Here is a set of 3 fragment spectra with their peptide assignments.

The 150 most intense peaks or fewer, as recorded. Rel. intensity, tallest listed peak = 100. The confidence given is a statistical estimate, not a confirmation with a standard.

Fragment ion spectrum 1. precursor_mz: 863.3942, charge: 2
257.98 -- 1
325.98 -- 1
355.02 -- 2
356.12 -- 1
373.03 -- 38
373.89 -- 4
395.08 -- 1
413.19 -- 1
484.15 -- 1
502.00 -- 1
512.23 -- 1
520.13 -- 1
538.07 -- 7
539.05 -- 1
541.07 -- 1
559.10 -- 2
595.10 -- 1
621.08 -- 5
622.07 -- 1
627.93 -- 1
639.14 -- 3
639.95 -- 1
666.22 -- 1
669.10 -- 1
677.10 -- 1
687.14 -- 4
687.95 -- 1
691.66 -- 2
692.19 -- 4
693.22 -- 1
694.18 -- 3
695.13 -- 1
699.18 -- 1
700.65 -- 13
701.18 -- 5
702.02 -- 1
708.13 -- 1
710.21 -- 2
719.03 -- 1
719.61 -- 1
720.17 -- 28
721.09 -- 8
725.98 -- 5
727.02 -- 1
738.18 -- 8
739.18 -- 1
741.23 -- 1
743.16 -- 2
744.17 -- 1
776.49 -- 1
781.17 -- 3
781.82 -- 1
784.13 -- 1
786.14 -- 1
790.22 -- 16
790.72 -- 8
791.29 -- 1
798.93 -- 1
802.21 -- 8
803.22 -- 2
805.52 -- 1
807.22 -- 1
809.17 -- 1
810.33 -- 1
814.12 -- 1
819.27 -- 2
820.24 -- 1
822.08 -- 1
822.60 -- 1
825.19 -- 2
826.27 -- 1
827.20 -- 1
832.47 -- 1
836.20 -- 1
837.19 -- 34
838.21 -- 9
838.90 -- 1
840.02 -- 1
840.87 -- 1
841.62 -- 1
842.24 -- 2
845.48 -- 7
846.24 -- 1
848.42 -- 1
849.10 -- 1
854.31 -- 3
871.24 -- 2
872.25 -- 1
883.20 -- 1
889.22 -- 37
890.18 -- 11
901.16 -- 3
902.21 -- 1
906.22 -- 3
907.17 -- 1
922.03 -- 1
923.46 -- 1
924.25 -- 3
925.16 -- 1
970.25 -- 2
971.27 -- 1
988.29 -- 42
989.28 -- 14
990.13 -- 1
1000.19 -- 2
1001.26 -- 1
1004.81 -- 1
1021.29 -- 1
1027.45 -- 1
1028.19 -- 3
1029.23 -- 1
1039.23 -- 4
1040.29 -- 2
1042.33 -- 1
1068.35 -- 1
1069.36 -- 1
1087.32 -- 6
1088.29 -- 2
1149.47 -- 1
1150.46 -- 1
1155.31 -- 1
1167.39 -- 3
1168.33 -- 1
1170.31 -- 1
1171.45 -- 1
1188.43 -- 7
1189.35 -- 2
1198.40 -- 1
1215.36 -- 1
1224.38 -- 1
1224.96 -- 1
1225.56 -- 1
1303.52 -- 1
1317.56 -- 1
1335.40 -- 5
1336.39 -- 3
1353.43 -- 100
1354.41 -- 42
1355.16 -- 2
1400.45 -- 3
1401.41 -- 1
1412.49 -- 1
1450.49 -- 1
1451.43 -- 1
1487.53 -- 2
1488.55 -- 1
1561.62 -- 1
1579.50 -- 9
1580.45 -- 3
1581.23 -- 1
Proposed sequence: VHFKEPYSDMTDEK, 85%
Labelled peaks: 825.19 y7, 901.16 b7, 1335.40 b11, 1579.50 b13, 790.22 b13^2+, 373.03 y3-18, 720.17 y6-18 or b6-18, 738.18 y6 or b6, 988.29 y8 or b8, 854.31 parent-18^2+, 373.89 y3-18 M+1, 826.27 y7 M+1, 902.21 b7 M+1, 1336.39 b11 M+1, 1580.45 b13 M+1

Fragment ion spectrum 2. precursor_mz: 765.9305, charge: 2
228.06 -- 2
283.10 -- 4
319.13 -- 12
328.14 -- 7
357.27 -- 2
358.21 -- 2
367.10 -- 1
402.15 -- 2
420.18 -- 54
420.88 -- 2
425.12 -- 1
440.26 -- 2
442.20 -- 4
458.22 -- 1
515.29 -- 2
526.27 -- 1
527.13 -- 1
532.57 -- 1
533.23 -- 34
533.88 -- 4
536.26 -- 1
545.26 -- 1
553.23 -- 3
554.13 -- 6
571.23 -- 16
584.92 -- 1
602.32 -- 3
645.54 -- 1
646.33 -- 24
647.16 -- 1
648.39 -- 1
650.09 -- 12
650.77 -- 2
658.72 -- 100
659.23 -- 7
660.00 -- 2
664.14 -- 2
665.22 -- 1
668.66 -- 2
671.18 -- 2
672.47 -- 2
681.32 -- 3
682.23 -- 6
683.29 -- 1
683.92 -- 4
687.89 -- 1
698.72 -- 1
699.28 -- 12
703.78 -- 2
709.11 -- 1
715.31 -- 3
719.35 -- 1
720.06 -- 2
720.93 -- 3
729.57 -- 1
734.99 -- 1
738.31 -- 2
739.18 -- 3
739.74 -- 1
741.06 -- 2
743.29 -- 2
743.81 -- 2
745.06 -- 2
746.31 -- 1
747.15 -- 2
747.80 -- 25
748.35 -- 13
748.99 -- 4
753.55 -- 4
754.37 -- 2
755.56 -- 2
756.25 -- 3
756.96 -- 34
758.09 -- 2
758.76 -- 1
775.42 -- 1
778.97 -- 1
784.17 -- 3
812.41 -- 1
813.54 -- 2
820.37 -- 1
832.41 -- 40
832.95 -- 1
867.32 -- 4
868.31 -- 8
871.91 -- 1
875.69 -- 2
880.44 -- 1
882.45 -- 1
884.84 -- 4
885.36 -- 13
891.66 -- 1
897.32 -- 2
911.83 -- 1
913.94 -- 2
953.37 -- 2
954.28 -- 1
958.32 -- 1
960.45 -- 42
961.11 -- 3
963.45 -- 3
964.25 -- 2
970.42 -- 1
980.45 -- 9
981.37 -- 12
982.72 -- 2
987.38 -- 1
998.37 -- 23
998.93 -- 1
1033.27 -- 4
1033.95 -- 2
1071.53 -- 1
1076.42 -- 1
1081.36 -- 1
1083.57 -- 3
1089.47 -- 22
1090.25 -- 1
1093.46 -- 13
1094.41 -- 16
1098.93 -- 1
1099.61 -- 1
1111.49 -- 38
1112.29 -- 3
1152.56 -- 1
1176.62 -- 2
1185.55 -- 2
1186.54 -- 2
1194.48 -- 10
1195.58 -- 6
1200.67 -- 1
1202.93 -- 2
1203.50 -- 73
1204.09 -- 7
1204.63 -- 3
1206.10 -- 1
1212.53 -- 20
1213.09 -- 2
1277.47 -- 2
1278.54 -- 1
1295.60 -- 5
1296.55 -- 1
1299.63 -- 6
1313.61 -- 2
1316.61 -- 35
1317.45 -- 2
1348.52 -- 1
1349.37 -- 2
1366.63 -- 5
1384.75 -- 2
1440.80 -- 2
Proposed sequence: SNVPKVM(+15.99)ILITDGK, 90%
Labelled peaks: 319.13 y3, 420.18 y4, 533.23 y5, 646.33 y6, 885.36 b8, 998.37 b9, 1111.49 b10, 1212.53 b11, 1384.75 b13, 283.10 b3-18, 867.32 b8-18, 868.31 b8-17, 980.45 b9-18, 981.37 b9-17, 1093.46 b10-18, 1094.41 b10-17, 1194.48 b11-18, 1366.63 b13-18, 1083.57 a10, 1299.63 a12, 756.96 parent-18^2+, 647.16 y6 M+1, 1112.29 b10 M+1

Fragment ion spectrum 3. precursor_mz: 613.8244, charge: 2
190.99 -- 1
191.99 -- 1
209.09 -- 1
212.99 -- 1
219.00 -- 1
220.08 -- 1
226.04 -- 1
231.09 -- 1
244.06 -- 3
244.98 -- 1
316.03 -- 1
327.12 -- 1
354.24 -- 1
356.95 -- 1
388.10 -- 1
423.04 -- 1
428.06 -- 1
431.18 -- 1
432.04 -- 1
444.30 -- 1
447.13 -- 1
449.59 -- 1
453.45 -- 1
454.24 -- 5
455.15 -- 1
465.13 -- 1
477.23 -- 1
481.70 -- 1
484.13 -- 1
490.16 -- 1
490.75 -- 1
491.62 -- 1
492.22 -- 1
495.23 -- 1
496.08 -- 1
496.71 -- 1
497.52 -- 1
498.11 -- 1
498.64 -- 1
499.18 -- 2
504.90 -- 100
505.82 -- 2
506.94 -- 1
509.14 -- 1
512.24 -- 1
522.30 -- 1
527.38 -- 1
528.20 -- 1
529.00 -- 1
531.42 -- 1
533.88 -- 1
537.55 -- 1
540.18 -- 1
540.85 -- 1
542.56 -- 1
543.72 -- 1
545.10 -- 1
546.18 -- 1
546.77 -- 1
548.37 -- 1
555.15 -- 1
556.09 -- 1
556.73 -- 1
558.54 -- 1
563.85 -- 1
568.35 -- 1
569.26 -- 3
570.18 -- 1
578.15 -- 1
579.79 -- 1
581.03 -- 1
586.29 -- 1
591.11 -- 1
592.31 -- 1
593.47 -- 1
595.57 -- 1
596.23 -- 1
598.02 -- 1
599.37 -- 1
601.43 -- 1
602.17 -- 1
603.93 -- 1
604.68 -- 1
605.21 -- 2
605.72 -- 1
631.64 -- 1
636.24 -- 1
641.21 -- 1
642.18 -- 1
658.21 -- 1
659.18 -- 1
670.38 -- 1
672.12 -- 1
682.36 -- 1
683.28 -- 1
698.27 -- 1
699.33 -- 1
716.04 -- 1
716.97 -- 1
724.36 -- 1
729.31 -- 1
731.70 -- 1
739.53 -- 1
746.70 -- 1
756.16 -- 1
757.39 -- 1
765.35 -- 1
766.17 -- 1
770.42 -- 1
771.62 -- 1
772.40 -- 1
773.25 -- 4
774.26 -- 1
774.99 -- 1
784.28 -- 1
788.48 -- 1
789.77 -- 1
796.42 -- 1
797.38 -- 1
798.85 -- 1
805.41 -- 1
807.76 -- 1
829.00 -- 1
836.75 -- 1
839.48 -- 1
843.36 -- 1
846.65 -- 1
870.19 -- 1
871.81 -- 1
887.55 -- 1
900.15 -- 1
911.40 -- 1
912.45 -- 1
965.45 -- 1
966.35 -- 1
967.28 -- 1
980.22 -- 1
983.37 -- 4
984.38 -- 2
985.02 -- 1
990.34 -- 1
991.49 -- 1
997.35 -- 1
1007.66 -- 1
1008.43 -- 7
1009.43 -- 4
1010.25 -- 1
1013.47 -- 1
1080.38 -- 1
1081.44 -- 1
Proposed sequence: M(+15.99)APHLRRDSK, 90%
Labelled peaks: 1008.43 y8, 504.90 y8^2+ or y4, 1009.43 y8 M+1

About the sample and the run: The sample derives from Homo sapiens. The study asks which serum proteins travel with IgA1 in circulating immune complexes in IgA nephropathy. Serum IgA1 from patients and healthy controls was purified and separated by size exclusion chromatography into three molecular forms: immune complexes, polymeric IgA1 and monomeric IgA1. Each form was proteolytically digested and its proteome profiled by LC-MS. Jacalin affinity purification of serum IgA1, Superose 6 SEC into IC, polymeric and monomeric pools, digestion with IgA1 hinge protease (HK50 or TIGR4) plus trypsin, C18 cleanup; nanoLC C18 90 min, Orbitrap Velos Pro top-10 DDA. The digestion used trypsin. The experiment used LTQ Orbitrap Velos as its mass spectrometer. Fragment m/z values are accurate only to about 0.5.